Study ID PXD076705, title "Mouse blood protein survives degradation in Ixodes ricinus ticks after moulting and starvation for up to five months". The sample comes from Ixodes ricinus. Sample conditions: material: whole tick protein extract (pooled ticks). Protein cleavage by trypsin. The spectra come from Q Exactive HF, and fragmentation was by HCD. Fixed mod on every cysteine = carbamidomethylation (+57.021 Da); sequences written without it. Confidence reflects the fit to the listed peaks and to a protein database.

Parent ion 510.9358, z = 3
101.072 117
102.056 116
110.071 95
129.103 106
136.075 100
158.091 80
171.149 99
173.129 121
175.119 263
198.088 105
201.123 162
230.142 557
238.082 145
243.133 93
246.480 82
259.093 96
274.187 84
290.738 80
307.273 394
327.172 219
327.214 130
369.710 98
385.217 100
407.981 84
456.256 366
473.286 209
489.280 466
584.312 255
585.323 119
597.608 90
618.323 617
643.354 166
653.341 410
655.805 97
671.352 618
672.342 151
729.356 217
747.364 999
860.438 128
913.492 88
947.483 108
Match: RVAEQSLEESQVR
Confidence in the match: 99%
Other possibilities: none
Formula: C62H107N21O24; Mass error: +3.8 ppm; Explained intensity: 70%; Observed mass: 1529.786 Da; Order not shown by the fragments: R1-A3, S10-Q11
Assignments: imm Q at 101.072; imm E at 102.056; y1-NH3 at 158.091; internal SL-CO at 173.129; y1 at 175.119; internal SL at 201.123; internal LE at 243.133; internal EE at 259.093; y2 at 274.187; b6-H2O^2+ at 327.172; b3 at 327.214; y3-NH3 at 385.217; b4 at 456.256; y4 at 489.280; b5 at 584.312; y5 at 618.323; a6 at 643.354; b6-H2O at 653.341; b6 at 671.352; y6-H2O at 729.356; y6 at 747.364; y7 at 860.438; b8 at 913.492; y8 at 947.483